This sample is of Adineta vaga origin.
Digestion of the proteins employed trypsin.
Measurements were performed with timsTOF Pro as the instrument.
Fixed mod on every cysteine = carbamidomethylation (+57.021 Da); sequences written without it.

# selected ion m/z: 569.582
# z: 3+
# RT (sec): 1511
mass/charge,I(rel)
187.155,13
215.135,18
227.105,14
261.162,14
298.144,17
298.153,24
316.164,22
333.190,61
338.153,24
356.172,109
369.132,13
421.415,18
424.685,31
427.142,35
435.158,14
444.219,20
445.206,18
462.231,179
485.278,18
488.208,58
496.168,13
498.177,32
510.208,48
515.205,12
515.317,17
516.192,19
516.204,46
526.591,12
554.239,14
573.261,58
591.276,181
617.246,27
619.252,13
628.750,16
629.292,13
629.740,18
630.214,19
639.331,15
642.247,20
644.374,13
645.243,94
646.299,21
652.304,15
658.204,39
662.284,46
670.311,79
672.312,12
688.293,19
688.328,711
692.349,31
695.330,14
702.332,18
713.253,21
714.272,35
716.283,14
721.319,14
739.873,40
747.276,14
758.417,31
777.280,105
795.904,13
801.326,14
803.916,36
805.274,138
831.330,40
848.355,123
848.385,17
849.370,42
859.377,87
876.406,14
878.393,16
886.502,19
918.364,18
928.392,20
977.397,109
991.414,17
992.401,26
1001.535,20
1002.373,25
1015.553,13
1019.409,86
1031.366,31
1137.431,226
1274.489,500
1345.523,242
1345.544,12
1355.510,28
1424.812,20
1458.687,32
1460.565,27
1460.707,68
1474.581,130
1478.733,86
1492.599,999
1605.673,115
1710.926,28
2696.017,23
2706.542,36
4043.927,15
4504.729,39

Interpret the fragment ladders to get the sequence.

Precursor m/z 569.582 at 3+ works out to 1705.724 Da neutral mass.

Reading the y ions from the C-terminus, with water plus a proton (19.018) as the start:
y(n) 333.190: +314.172 = a gap that may be K + W (this step gives no order)
y(n) 462.231: +129.041 = E
y(n) 591.276: +129.045 = E
y(n) 688.328: +97.052 = P
y(n) 848.355: +160.027 = C(+57.02)
y(n) 977.397: +129.042 = E
y(n) 1137.431: +160.034 = C(+57.02)
y(n) 1274.489: +137.058 = H
y(n) 1345.523: +71.034 = A
y(n) 1492.599: +147.076 = F
y(n) 1605.673: +113.074 = L/I
Last y -> MH+ (whole peptide): 101.06 = T

b ladder, read from the N-terminal end, beginning with a proton (1.007):
b2 215.135: +214.128 = a gap that may be L/I + T (this step gives no order)
b(n) 859.377: +644.242 = an unresolved gap
b(n) 1019.409: +160.032 = C(+57.02)

Result: TLFAHCECPEE<gap 314.172>, incomplete where a mass is shown. Read L as L or I.

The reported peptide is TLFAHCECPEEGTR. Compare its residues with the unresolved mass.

314.172 = GTR (calculated 314.170)
Whole peptide: calculated 1705.719 Da, measured 1705.724.

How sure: 99%
What each peak is: [(333.190, "y3"), (462.231, "y4"), (591.276, "y5"), (688.328, "y6"), (848.355, "y7"), (424.685, "y7++"), (977.397, "y8"), (1137.431, "y9"), (1274.489, "y10"), (1345.523, "y11"), (1492.599, "y12"), (1605.673, "y13"), (215.135, "b2"), (859.377, "b7"), (1019.409, "b8"), (510.208, "b8++"), (716.283, "b12++"), (316.164, "y3-NH3"), (444.219, "y4-H2O"), (445.206, "y4-NH3"), (573.261, "y5-H2O"), (670.311, "y6-H2O"), (831.330, "y7-NH3"), (628.750, "y10-H2O++"), (1474.581, "y12-H2O"), (991.414, "a8"), (227.105, "int PE"), (261.162, "int LF"), (356.172, "int FAH"), (369.132, "int AHC"), (427.142, "int HCE"), (498.177, "int AHCE"), (516.204, "int FAHC")]